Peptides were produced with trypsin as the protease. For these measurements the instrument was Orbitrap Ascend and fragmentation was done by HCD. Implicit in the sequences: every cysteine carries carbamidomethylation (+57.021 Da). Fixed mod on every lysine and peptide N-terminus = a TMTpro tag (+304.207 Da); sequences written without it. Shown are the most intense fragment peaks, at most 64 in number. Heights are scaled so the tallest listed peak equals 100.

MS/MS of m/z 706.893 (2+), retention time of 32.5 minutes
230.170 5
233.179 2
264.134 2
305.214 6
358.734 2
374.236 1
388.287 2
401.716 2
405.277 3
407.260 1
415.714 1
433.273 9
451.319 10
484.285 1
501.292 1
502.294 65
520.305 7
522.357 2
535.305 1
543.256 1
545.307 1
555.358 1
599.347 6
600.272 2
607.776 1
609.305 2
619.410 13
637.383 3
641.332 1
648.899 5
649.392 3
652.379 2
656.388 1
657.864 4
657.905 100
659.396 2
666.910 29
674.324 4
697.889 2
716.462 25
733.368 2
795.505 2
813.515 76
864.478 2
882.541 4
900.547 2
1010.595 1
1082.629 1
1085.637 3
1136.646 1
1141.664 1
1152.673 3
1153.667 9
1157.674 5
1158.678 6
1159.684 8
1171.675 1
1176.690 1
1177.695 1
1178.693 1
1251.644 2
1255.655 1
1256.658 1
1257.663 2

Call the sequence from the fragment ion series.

The precursor ion (m/z 706.893, charge 2+) has a neutral mass of 1411.771 Da.

y ions: C-terminus first, starting mass water plus a proton (19.018):
y1 451.319: +432.301 = K(+304.21)
y2 522.357: +71.038 = A
y3 619.410: +97.053 = P
y4 716.462: +97.052 = P
y5 813.515: +97.053 = P
The last y ion falls 599.26 short of MH+, which corresponds to an unread stretch

b-ion ladder, read starting at the N-terminus, from a single proton (1.007):
b1 433.273: +432.266 = Q with the terminal +304.21
b2 600.272: +166.999 = S(+79.97)

Answer: the peptide is QS[Phospho]PPPAK, with calculated mass 1411.772 Da.

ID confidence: 99%
Interpreted peaks: 305.214 whole tag, 358.734 y4(2+), 405.277 a1, 407.260 y5(2+), 433.273 b1, 451.319 y1, 502.294 b2-H3PO4, 522.357 y2, 599.347 b3-H3PO4, 600.272 b2, 619.410 y3, 657.905 prec-H3PO4(2+), 697.889 prec-H2O(2+), 716.462 y4, 813.515 y5, 882.541 y6-H3PO4